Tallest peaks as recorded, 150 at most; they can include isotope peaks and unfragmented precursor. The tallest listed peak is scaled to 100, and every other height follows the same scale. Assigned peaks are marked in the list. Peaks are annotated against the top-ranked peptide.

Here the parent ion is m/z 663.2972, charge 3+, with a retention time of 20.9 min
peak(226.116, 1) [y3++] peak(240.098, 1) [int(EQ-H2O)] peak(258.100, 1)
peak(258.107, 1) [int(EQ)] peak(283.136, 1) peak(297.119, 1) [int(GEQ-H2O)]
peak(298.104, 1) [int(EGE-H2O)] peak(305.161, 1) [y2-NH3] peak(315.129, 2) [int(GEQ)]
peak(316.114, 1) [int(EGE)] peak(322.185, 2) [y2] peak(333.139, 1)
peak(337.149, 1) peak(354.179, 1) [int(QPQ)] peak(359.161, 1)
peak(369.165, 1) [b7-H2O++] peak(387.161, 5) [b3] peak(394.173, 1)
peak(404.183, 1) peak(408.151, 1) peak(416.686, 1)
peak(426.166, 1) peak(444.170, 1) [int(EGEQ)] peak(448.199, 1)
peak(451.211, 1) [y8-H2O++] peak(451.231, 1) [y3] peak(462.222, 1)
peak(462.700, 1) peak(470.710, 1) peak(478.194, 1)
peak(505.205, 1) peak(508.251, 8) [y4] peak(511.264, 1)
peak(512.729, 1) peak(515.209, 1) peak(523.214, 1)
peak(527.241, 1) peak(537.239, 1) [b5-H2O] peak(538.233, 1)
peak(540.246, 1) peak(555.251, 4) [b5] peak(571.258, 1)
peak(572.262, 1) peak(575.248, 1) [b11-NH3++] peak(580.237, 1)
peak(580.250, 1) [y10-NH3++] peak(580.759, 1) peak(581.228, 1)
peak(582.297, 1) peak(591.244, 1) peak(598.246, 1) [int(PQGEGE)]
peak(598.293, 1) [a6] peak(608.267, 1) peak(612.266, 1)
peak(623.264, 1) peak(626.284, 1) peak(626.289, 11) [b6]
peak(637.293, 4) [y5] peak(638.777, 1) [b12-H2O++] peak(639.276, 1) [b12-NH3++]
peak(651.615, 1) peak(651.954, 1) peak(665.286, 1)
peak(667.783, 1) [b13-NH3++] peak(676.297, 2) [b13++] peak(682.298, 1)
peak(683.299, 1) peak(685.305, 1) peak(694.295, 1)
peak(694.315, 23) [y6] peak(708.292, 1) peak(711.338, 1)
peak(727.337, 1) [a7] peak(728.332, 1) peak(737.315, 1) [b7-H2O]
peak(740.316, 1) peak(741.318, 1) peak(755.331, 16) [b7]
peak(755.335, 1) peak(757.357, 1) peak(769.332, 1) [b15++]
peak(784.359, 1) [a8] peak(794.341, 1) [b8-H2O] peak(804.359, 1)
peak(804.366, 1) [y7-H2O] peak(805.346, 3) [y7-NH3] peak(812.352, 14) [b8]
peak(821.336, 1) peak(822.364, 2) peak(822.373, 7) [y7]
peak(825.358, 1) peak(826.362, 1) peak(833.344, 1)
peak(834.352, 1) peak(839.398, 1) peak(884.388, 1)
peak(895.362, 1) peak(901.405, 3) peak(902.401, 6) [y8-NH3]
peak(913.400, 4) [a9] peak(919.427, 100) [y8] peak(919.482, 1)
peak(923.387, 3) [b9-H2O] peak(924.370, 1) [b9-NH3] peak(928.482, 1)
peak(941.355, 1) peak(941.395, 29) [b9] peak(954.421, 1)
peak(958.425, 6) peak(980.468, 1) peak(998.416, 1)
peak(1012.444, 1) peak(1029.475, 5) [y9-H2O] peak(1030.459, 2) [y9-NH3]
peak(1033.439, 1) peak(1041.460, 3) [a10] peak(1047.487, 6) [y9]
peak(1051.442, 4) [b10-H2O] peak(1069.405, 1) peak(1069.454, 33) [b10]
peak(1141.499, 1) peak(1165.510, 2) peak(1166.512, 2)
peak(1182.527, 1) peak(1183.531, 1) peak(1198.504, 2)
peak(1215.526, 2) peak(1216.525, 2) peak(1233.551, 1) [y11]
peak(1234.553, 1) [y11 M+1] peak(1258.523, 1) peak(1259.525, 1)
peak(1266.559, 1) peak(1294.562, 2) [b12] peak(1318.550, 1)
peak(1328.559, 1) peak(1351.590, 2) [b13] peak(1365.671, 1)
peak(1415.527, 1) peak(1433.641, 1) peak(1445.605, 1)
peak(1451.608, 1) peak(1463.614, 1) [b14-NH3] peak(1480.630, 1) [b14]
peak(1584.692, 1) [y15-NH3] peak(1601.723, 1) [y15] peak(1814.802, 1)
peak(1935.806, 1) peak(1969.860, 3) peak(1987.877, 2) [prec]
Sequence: DDRPAAEGEQPQGEGEFR 0.99
Modified residues: none; Elemental formula: C81H122N26O33; Precursor mass error: +1.5 ppm; Share of listed intensity explained: 84%; Cleavages seen: 13 of 17; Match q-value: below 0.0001; Protein: DUF4167 domain-containing protein (CCNA_00920, A0A0H3C6N5); Protein's organism: Caulobacter vibrioides; Neutral mass: 1986.870 Da

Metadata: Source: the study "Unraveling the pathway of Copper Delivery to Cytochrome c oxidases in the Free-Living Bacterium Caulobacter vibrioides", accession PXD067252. The specimen is from Caulobacter vibrioides NA1000. Sample details: strain: NA1000; material: whole cells. The protease here was trypsin. MS instrument: timsTOF Pro.